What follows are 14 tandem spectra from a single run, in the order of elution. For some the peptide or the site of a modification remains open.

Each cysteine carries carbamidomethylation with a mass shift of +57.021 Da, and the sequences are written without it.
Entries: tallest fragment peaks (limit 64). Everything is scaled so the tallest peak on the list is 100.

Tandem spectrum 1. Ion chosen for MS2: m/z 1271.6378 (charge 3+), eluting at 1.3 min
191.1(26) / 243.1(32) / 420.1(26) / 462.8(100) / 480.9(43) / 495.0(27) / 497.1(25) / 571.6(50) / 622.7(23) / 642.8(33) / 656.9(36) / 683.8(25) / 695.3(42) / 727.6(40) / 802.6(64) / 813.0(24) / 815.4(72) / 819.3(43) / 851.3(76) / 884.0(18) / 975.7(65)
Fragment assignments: nothing assigned
Peptide: not identified

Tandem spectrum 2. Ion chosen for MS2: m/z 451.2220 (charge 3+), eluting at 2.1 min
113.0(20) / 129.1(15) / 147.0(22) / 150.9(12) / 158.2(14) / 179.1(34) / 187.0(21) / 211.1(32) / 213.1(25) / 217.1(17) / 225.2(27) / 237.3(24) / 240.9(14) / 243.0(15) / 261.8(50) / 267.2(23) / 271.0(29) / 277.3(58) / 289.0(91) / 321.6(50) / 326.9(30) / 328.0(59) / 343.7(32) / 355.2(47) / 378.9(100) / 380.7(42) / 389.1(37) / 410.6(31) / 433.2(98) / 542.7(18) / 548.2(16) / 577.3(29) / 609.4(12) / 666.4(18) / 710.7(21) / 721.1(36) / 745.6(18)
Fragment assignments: nothing assigned
Peptide: none found

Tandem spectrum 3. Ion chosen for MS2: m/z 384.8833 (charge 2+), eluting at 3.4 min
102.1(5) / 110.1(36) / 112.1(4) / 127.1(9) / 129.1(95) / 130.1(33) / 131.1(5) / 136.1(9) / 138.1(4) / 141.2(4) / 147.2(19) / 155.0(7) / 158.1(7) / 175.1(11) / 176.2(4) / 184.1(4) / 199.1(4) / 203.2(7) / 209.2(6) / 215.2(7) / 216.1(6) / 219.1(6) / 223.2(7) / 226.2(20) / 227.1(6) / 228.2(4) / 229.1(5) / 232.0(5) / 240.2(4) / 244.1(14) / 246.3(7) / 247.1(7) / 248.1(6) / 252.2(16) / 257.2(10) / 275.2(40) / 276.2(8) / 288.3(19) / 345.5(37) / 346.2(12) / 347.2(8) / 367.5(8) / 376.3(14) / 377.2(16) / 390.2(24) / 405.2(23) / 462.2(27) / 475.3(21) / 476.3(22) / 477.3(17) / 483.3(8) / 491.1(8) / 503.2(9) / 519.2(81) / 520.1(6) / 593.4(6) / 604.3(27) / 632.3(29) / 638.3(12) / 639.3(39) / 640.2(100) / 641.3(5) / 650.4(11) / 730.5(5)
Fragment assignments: nothing assigned
Peptide: no peptide assigned

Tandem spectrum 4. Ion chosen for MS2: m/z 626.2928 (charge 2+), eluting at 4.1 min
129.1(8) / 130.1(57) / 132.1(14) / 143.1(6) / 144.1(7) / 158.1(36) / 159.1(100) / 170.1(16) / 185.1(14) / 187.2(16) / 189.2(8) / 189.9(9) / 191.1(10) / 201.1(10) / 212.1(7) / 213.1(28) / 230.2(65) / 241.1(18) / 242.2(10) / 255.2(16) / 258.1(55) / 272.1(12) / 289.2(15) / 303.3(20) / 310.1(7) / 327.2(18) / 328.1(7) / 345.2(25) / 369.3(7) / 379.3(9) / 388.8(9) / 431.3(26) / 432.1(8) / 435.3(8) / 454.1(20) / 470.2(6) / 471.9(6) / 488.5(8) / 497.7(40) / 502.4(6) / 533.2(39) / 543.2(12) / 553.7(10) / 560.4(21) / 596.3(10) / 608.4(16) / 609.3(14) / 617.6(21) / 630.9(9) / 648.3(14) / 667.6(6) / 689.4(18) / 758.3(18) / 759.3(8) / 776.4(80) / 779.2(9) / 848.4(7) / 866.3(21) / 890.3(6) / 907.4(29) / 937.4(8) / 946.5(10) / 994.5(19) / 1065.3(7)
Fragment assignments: 776.4 -> y6; 230.2 -> a2; 130.1 -> y1-NH3; 258.1 -> b2; 497.7 -> y8 2+; 533.2 -> y9 2+; 907.4 -> y7; 431.3 -> y3; 345.2 -> b3; 560.4 -> y4; 617.6 -> precursor-H2O 2+; 303.3 -> y2; 994.5 -> y8; 689.4 -> y5; 327.2 -> b3-H2O; 388.8 -> y6 2+; 432.1 -> y3 M+1; 129.1 -> y1-H2O
Peptide: WASMSEEQRK
Probability: 99%
Competing matches: none

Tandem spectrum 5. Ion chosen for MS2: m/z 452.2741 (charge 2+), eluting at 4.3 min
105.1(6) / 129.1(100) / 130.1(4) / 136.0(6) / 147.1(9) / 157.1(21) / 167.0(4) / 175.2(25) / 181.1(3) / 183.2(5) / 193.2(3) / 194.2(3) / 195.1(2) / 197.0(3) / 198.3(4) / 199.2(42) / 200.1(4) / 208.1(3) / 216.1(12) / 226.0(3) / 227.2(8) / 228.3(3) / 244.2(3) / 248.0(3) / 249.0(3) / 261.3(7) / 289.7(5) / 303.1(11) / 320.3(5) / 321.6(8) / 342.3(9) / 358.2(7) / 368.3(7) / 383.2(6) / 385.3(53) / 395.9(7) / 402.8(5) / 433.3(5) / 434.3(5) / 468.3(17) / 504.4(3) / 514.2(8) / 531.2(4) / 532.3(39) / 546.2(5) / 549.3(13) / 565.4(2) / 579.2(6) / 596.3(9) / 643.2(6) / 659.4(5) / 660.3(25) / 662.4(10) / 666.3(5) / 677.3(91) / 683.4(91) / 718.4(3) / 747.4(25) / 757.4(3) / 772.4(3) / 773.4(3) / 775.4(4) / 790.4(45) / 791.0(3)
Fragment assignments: 129.1 -> y1-H2O; 677.3 -> y5; 790.4 -> y6; 199.2 -> a2; 660.3 -> y5-NH3; 147.1 -> y1; 514.2 -> y4; 227.2 -> b2; 261.3 -> y2; 358.2 -> y3; 136.0 -> imm(Y); 546.2 -> b4; 659.4 -> y5-H2O; 244.2 -> y2-NH3; 757.4 -> b6
Peptide: LLYRPNK
Probability: 99%
Competing matches: none

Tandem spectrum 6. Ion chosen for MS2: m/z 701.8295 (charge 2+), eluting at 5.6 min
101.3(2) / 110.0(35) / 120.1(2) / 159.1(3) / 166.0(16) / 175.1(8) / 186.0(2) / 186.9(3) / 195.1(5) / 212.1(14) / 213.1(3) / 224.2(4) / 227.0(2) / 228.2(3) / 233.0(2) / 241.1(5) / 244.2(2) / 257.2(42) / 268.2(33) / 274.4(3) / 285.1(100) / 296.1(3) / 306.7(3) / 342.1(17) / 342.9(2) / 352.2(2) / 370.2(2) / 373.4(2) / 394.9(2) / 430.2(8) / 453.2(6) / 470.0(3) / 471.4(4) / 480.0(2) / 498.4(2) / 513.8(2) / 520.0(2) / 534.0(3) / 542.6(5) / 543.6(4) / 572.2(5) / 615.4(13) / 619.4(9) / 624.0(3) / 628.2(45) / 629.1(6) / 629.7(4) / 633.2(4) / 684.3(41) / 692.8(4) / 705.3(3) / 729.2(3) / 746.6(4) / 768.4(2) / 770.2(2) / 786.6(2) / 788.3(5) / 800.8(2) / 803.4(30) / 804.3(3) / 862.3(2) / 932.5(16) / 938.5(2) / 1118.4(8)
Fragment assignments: 285.1 -> b2; 628.2 -> y12 2+; 257.2 -> a2; 110.0 -> imm(H); 803.4 -> y8; 342.1 -> b3; 932.5 -> y9; 615.4 -> y6; 619.4 -> y12-H2O 2+; 1118.4 -> y11; 430.2 -> y4; 175.1 -> y1; 453.2 -> b4-H2O; 572.2 -> a5; 788.3 -> b7; 692.8 -> precursor-H2O 2+; 804.3 -> y8 M+1; 770.2 -> b7-H2O
Peptide: FHGEEGMGQGVVR
Probability: 99%
Competing matches: none

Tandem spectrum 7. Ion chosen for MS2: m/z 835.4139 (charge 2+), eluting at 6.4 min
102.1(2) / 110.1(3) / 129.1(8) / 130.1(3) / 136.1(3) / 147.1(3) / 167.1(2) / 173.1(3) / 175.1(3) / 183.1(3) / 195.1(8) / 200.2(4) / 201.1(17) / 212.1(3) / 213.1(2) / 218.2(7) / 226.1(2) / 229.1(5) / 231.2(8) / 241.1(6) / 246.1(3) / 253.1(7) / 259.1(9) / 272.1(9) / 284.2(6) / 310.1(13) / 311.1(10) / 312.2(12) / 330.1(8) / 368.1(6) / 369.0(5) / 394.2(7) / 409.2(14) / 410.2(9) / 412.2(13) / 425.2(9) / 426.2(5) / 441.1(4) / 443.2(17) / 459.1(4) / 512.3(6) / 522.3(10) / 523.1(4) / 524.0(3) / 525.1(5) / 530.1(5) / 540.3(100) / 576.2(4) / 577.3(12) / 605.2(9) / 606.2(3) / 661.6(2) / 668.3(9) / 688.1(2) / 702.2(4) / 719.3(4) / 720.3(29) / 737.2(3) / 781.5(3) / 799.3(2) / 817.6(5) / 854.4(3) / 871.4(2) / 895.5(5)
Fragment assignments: 540.3 -> y5; 201.1 -> y2-NH3; 443.2 -> y4; 312.2 -> b3-H2O; 522.3 -> y5-H2O; 668.3 -> y6; 259.1 -> b2; 425.2 -> y4-H2O; 330.1 -> b3; 231.2 -> a2; 129.1 -> y1-H2O; 218.2 -> y2; 512.3 -> b5-H2O; 241.1 -> b2-H2O; 530.1 -> b5; 895.5 -> y8; 441.1 -> b4-H2O; 523.1 -> y5-H2O M+1; 459.1 -> b4; 200.2 -> y2-H2O; 781.5 -> y7; 147.1 -> y1; 102.1 -> a1; 871.4 -> b8-H2O
Peptide: EEAEAMNNLKPPQAK
Probability: 99%
Competing matches: none

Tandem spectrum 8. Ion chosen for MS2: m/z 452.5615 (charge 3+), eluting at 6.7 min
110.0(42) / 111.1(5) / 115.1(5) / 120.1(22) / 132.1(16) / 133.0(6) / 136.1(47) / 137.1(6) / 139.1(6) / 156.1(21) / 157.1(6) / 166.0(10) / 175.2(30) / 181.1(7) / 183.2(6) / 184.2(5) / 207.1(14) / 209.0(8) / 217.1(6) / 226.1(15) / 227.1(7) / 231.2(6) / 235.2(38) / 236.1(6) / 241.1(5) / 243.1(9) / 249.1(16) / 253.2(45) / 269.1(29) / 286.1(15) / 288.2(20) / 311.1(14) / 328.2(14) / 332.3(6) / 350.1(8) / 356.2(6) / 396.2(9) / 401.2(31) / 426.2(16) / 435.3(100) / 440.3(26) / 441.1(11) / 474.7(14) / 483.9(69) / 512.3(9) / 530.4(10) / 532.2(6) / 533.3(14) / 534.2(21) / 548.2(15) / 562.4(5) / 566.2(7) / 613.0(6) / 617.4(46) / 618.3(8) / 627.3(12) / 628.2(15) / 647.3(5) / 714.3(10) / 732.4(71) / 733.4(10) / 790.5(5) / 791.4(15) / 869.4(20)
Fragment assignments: 435.3 -> y7 2+; 732.4 -> y6; 483.9 -> y8 2+; 617.4 -> y5; 110.0 -> imm(H); 401.2 -> y3; 175.2 -> y1; 120.1 -> imm(F); 869.4 -> y7; 288.2 -> y2; 426.2 -> y7-H2O 2+; 226.1 -> b2-NH3; 733.4 -> y6 M+1; 530.4 -> y4; 512.3 -> y4-H2O; 243.1 -> b2; 618.3 -> y5 M+1
Peptide: NQFPHDSEIIR
Probability: 99%
Competing matches: none

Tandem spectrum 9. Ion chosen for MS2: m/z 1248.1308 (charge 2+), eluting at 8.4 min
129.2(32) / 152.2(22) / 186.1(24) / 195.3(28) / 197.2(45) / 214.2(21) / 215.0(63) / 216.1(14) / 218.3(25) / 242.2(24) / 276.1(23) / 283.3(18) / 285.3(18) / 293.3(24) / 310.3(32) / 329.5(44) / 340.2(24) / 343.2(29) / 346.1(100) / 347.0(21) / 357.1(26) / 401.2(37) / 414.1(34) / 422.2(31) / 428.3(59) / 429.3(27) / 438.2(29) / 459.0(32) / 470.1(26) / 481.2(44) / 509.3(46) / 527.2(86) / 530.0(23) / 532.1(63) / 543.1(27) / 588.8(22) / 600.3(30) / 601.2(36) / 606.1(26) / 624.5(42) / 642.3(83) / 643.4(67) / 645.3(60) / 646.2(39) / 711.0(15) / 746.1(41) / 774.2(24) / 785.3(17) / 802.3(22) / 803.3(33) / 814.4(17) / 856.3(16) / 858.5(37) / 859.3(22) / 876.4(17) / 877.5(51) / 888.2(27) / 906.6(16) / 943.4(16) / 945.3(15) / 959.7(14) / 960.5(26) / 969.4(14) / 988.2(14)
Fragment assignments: nothing assigned
Peptide: unidentified

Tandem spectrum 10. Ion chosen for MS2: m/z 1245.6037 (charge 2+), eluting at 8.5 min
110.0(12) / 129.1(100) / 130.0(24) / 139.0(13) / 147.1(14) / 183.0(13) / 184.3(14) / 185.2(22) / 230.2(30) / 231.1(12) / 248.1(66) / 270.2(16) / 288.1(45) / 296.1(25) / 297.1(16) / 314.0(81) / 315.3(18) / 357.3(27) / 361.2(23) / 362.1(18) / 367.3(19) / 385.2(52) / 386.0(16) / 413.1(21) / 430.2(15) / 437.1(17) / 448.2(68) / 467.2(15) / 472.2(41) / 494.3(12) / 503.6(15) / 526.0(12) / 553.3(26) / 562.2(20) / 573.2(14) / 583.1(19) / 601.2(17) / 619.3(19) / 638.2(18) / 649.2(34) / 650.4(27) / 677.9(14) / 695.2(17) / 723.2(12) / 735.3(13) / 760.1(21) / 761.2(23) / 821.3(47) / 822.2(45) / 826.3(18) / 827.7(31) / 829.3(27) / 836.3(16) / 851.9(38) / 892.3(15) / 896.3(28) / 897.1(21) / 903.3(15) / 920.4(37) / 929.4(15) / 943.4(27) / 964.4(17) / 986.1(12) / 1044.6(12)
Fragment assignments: 129.1 -> y1-H2O; 448.2 -> y4; 248.1 -> y2; 649.2 -> y6; 896.3 -> y16 2+; 829.3 -> b8-NH3; 361.2 -> y3; 761.2 -> y7-NH3; 562.2 -> y5; 964.4 -> y9; 430.2 -> y4-H2O; 147.1 -> y1; 110.0 -> imm(H)
Peptide: KVPSEASFSDVHLEEGESNSLTK
Probability: 90%
Competing matches: none

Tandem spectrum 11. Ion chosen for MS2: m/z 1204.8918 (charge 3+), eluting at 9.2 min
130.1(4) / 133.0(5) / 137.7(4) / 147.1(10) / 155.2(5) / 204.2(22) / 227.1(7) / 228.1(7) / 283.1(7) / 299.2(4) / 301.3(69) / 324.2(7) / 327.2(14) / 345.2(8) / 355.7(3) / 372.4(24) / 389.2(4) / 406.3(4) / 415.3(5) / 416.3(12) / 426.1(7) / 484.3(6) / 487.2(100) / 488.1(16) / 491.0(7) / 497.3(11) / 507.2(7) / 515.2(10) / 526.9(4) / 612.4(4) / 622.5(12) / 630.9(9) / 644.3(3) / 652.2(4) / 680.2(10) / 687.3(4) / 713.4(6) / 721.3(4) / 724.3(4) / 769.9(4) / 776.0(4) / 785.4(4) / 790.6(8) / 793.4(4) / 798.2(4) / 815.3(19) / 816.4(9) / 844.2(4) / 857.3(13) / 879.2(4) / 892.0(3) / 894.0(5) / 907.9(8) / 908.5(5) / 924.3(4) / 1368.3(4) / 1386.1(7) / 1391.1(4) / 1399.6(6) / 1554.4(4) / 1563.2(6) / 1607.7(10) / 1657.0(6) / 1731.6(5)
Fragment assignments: 487.2 -> b4; 301.3 -> y3; 372.4 -> y4 or b3; 204.2 -> y2; 815.3 -> y8; 488.1 -> b4 M+1; 857.3 -> b8; 622.5 -> b11 2+; 680.2 -> b12 2+; 147.1 -> y1; 816.4 -> y8 M+1; 907.9 -> b18 2+; 507.2 -> b9 2+; 283.1 -> y3-H2O; 1657.0 -> b33 2+; 1399.6 -> b28 2+; 130.1 -> y1-NH3; 724.3 -> b7-H2O
Peptide: SRQDPGTDRTEDSGLAAGPPEAAGENFAPCSVAPGK
Probability: 90%
Competing matches: none

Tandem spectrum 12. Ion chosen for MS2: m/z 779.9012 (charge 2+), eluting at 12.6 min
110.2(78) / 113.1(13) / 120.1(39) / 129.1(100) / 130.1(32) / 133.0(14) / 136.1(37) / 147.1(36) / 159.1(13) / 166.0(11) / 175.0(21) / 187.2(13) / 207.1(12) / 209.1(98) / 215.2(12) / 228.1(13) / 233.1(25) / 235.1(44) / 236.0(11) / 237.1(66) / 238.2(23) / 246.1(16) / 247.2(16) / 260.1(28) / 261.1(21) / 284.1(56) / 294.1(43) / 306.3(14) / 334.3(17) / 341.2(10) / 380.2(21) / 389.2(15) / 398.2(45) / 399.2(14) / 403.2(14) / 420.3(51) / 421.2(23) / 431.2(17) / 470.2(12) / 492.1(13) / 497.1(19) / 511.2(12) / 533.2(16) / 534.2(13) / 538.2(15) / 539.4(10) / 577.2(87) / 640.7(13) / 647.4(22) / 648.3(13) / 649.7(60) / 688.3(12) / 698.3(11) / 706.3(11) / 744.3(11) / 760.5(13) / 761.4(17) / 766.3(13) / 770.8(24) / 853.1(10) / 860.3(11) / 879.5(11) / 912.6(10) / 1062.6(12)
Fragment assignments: 129.1 -> y1-H2O; 577.2 -> y4; 294.1 -> y2; 120.1 -> imm(F); 136.1 -> imm(Y); 147.1 -> y1; 770.8 -> precursor-H2O 2+; 492.1 -> b4; 159.1 -> imm(W); 688.3 -> y5-H2O; 706.3 -> y5
Peptide: KYAETFLEPWFK
Probability: 90%
Competing matches: none

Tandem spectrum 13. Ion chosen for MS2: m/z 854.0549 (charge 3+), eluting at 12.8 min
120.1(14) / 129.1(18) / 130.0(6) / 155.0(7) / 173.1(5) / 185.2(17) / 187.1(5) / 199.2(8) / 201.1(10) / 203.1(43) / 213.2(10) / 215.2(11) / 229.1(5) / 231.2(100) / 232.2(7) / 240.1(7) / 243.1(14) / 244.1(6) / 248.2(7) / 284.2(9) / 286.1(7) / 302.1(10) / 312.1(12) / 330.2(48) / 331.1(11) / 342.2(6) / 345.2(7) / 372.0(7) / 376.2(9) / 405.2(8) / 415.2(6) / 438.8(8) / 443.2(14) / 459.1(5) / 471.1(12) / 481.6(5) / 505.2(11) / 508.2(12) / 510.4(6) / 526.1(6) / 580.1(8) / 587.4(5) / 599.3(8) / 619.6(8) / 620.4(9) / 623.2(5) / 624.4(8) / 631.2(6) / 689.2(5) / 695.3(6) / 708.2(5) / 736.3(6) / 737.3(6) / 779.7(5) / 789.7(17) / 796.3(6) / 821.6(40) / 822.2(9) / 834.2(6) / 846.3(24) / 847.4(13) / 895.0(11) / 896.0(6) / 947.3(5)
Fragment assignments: 231.2 -> b2; 330.2 -> b3; 203.1 -> a2; 821.6 -> y14 2+; 846.3 -> y7; 129.1 -> y1-H2O; 120.1 -> imm(F); 443.2 -> b4; 847.4 -> y7 M+1; 312.1 -> b3-H2O; 895.0 -> y15 2+; 505.2 -> y4; 302.1 -> a3; 376.2 -> y3; 620.4 -> y5; 248.2 -> y2; 947.3 -> y8
Peptide: TEVIEEAFPGMFM(ox)DTPEDEKTK
Probability: 65%
Competing matches: TEVIEEAFPGM(ox)FMDTPEDEKTK (prob. 30%)

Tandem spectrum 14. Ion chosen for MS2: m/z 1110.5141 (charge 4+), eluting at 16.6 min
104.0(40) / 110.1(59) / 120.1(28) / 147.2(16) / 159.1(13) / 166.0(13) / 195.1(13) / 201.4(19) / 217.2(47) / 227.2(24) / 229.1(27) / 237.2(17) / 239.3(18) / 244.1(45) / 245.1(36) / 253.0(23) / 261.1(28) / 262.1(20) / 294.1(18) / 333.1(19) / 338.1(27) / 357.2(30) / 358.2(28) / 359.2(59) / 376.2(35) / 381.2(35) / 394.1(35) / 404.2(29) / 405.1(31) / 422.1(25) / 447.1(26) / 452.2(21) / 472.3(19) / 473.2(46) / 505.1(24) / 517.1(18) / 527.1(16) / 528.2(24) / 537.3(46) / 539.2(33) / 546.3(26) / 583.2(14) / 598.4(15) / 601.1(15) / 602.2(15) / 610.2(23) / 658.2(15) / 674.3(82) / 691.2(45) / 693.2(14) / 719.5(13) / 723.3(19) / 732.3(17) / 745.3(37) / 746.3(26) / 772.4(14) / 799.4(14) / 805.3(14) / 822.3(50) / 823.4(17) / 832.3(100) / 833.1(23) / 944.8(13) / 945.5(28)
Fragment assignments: 832.3 -> y7; 674.3 -> y5; 110.1 -> imm(H); 537.3 -> y4; 104.0 -> imm(M); 745.3 -> y6; 405.1 -> y3-NH3; 404.2 -> y3-H2O; 120.1 -> imm(F); 945.5 -> y8; 422.1 -> y3; 833.1 -> y7 M+1; 294.1 -> y2; 147.2 -> y1; 159.1 -> imm(W)
Peptide: AAPFNNWM(ox)ESAMEDLQDM(ox)FIVHTIEEIEGLISAHDQFK
Probability: 30%
Competing matches: AAPFNNWM(ox)ESAM(ox)EDLQDMFIVHTIEEIEGLISAHDQFK (prob. 30%); AAPFNNWMESAM(ox)EDLQDM(ox)FIVHTIEEIEGLISAHDQFK (prob. 25%)

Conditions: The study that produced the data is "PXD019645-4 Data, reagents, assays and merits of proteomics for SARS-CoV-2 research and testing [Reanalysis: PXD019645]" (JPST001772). The peptides come from proteins digested with trypsin. Spectra were acquired on Orbitrap Fusion Lumos. The fragment scans are low resolution (about ±0.5 m/z).